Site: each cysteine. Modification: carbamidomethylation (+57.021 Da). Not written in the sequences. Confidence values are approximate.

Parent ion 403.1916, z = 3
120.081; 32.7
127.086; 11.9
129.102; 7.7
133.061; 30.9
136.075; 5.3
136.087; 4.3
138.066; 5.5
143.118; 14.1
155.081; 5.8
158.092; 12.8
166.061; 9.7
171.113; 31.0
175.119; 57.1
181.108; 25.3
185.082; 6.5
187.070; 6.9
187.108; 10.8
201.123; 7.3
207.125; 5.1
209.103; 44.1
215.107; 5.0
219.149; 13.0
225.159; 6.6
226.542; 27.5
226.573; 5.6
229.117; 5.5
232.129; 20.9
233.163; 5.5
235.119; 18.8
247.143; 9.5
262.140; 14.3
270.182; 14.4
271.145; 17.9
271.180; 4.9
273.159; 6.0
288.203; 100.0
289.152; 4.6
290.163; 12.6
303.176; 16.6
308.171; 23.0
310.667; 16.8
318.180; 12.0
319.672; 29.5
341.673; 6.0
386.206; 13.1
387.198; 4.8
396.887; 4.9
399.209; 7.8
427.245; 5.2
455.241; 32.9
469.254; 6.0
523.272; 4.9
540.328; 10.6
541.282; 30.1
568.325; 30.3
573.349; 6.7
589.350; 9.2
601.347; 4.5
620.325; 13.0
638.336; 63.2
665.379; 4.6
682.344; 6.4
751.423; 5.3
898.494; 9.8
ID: GPQDGAPWHSR
ID confidence: good
Alternative assignments: none close
Modified residues: none
Formula: C52H74N18O16
Monoisotopic mass: 1206.5530 Da
Intensity explained: 11%
Backbone bonds with an ion: 4 of 10
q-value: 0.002
From protein: DUF3074 domain-containing protein (FOMPIDRAFT_1136399, S8F313)
Position in protein: 55-65
Labelled peaks: 175.119 -> y1 +R; 399.209 -> y3 +HS; 682.344 -> y5 +PW; 341.673 -> y5++; 155.081 -> b2 +GP; 158.092 -> y1-NH3; 127.086 -> a2
Further peaks fit a co-eluting peptide: HAVFLPHTAGR, 3+, precursor 402.56. Ions: 209.103 -> b2; 303.176 -> y3; 308.171 -> b3; 455.241 -> b4; 541.282 -> y5; 568.325 -> b5; 638.336 -> y6; 665.379 -> b6; 751.423 -> y7; 898.494 -> y8

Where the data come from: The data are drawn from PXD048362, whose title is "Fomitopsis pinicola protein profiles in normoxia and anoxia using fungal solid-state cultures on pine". Sample organism: Fomitopsis pinicola. Digestion: trypsin. The peptides were measured on Orbitrap Exploris 480.